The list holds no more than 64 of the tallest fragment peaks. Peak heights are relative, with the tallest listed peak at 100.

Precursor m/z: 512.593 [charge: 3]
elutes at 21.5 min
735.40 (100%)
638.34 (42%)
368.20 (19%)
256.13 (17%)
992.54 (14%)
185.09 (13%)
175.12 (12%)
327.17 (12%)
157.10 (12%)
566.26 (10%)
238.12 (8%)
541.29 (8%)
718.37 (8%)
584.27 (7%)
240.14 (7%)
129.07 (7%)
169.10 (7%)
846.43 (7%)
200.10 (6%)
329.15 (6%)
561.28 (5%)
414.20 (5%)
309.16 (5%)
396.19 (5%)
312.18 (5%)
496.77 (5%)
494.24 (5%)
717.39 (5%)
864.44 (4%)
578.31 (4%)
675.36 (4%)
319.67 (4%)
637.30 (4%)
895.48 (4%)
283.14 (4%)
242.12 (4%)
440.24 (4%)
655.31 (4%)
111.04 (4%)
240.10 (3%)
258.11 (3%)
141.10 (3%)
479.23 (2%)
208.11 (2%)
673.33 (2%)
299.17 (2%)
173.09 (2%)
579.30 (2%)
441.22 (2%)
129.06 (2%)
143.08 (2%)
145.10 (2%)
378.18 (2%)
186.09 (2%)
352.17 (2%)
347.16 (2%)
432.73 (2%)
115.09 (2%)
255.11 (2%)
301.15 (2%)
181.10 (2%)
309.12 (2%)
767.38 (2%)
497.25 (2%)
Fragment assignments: y1 175.12; y2 312.18; y3 440.24; y4 541.29; y5 638.34; y5 2+ 319.67; y6 735.40; y6 2+ 368.20; b2 185.09; b3 256.13; b4 327.17; b5 414.20; y6-H2O 717.39; y6-NH3 718.37; y7-NH3 846.43; b3-H2O 238.12; b4-H2O 309.16; b5-H2O 396.19; b7-H2O 584.27; b8-H2O 655.31; a2 157.10; a4 299.17; int. AA-CO 115.09; int. PA-CO 141.10; int. AA 143.08; int. TA-CO 145.10; int. PA 169.10; int. TA 173.09; int. AQ 200.10; int. PAA 240.14; int. TAQ-H2O 283.14; int. TAQ 301.15; int. ASST 347.16; int. PPTQH 561.28
Top candidate: SPAASSTAQPPTQHR
Confidence: 99%
Molecular formula: C63H102N22O23
Calculated mass: 1534.7488 Da
Intensity explained: 76%
Backbone bonds with an ion: 10 of 14
Taxon: Homo sapiens
Stretches of unproven order: S1-P2, S6-Q9

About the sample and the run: The analysed material came from Homo sapiens. The technique used to fragment the peptides was HCD.